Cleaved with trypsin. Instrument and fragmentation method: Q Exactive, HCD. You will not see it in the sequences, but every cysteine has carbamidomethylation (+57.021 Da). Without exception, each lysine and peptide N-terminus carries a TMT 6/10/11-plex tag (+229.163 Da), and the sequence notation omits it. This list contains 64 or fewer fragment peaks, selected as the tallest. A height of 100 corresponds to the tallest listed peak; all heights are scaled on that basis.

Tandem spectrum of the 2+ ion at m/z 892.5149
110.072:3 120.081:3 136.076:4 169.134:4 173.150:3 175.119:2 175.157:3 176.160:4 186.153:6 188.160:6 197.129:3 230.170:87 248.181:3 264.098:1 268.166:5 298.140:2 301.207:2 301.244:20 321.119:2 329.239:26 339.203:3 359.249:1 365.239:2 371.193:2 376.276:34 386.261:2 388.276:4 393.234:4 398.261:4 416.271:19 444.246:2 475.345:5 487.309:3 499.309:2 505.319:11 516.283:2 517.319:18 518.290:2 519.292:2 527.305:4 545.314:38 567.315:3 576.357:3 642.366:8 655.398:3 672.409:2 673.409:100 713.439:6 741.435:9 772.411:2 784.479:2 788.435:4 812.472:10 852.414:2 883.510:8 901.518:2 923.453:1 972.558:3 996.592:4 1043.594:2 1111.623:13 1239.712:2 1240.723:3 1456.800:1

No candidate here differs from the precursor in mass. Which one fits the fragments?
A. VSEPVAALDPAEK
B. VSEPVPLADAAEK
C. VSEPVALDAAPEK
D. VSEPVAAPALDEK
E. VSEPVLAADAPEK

A

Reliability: 0.99
What each peak is: {"169.134": "int(PV-CO)", "197.129": "int(PV)", "230.170": "tag ion", "268.166": "int(PVA)", "298.140": "int(PAE)", "301.244": "a(1)", "329.239": "b(1)", "339.203": "int(PVAA)", "359.249": "y(1)-NH3", "371.193": "int(AALD)", "376.276": "y(1)", "388.276": "a(2)", "398.261": "b(2)-H2O", "416.271": "b(2)", "487.309": "y(2)-H2O", "505.319": "y(2)", "517.319": "a(3)", "527.305": "b(3)-H2O", "545.314": "b(3)", "567.315": "int(PVAALD)", "576.357": "y(3)", "642.366": "b(4)", "655.398": "y(4)-H2O", "673.409": "y(4)", "713.439": "a(5)", "741.435": "b(5)", "784.479": "a(6)", "788.435": "y(5)", "812.472": "b(6)", "883.510": "b(7)", "901.518": "y(6)", "972.558": "y(7)", "996.592": "b(8)", "1043.594": "y(8)", "1111.623": "b(9)", "1239.712": "y(10)", "1240.723": "y(10) 13C"}